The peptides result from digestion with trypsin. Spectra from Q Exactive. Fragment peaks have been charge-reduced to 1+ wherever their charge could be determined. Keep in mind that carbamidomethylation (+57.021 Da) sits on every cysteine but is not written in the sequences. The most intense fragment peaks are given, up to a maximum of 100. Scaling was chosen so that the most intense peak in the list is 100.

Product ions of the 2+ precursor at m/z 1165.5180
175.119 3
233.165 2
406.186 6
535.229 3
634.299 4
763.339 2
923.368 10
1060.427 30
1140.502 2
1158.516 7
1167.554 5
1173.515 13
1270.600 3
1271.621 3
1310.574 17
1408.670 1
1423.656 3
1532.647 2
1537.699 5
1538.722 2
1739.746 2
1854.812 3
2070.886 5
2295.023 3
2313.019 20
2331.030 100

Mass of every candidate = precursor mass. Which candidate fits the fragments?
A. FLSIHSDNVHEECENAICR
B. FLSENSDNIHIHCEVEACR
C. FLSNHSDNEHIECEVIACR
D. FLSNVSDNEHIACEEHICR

B
Series b and y, matched ions: 2 for A, 13 for B, 2 for C and 1 for D.

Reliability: 99%
Annotated peaks: y1 at 175.119 | y3 at 406.186 | y4 at 535.229 | y5 at 634.299 | y6 at 763.339 | y7 at 923.368 | y8 at 1060.427 | y9 at 1173.515 | y10 at 1310.574 | y11 at 1423.656 | y12 at 1537.699 | y14 at 1739.746 | b11 at 1270.600 | b10-NH3 at 1140.502 | a2 at 233.165